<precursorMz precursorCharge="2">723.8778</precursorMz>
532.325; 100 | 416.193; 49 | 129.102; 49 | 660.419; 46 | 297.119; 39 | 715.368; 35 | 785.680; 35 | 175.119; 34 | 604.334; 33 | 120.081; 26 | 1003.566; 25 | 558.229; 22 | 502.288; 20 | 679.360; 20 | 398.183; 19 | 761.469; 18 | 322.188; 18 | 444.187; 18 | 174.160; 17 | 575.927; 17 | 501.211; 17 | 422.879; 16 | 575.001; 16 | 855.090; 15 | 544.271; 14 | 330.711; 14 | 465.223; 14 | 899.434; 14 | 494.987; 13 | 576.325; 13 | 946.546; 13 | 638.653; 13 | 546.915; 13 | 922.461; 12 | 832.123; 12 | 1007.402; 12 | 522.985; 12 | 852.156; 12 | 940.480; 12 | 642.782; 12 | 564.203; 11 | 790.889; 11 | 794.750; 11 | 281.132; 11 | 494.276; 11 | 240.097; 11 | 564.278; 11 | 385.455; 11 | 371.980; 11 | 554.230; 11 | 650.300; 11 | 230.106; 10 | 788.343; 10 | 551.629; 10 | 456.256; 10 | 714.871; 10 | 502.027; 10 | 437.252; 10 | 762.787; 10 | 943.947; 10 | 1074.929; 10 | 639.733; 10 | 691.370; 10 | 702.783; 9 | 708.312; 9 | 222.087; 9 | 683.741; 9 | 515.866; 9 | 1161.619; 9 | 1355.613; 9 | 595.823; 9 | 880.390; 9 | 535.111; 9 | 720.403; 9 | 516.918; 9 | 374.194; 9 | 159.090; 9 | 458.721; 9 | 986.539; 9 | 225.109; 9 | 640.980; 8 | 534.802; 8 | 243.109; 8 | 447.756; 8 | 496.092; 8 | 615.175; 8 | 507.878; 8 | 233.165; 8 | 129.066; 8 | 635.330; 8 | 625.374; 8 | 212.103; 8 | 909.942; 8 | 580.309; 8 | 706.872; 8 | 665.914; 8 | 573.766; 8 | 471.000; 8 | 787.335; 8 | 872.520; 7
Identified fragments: 120.08: imm. F | 175.12: y1 | 212.10: a2 | 222.09: b2-H2O | 240.10: b2 | 243.11: GGQ internal | 297.12: b3 | 322.19: y2 | 416.19: a4 | 444.19: b4 | 501.21: b5 | 502.29: y9^2+ | 532.33: y4 | 558.23: b6 | 595.82: y11-NH3^2+ | 604.33: y11^2+ | 660.42: y5 | 714.87: prec-H2O^2+ | 715.37: prec-NH3^2+ | 761.47: y6 | 787.34: b8 | 946.55: y8 | 986.54: y9-NH3 | 1003.57: y9
Candidates, best first:
1. [Gln->pyro-Glu]-QQGFGGQTKPIFR (confident, 99%)
Mass error: -0.3 ppm
Explained intensity: 40%
Backbone bonds with an ion: 10 of 12
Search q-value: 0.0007
Observed mass: 1445.741 Da
Stretches of unproven order: Q1-Q2, P10-I11

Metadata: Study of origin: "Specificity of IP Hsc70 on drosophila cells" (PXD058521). The sample analysed here came from Drosophila melanogaster. Sample details: material: cells. Proteolysis: trypsin. Fragmentation was carried out by HCD, with Q Exactive HF as the instrument.